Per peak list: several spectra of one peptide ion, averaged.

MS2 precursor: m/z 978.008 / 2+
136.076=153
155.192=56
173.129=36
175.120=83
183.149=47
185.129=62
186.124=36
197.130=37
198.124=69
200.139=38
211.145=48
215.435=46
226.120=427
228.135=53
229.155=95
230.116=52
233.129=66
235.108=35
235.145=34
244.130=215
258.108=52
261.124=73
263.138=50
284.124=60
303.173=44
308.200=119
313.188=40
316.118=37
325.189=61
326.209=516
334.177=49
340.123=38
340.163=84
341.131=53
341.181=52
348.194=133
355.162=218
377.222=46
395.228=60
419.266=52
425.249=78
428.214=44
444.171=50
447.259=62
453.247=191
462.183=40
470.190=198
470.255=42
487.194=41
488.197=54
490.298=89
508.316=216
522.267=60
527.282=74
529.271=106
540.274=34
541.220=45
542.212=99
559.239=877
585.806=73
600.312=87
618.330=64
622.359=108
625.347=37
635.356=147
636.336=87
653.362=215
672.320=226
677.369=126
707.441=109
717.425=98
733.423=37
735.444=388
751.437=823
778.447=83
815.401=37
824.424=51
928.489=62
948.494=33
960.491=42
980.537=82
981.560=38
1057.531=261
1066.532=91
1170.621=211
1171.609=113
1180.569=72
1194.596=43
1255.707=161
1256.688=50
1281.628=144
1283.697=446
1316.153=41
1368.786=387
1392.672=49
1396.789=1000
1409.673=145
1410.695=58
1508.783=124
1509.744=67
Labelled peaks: y4 462.18 | y5 559.24 | y6 672.32 | b5 600.31 | b7 815.40 | b8 928.49 | b9 1057.53 | b9(2+) 529.27 | b10 1170.62 | b10(2+) 585.81 | b11 1283.70 | b12 1396.79 | y3-H2O 316.12 | y4-H2O 444.17 | y5-H2O 541.22 | y5-NH3 542.21 | a11 1255.71 | a12 1368.79 | internal PQE 355.16 | internal PQED 470.19 | b10 13C 1171.61
Call: SRLQDSQIEIILPQEDA
Probability correct: 0.99
Alternative assignments: none found
Formula: C83H139N23O31; Calculated mass: 1954.0007 Da; Protein match: HTH-type transcriptional repressor CsqR (csqR, P32144); Taxon: Escherichia coli

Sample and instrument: Organism(s): Escherichia coli. The experiment used HCD for fragmentation.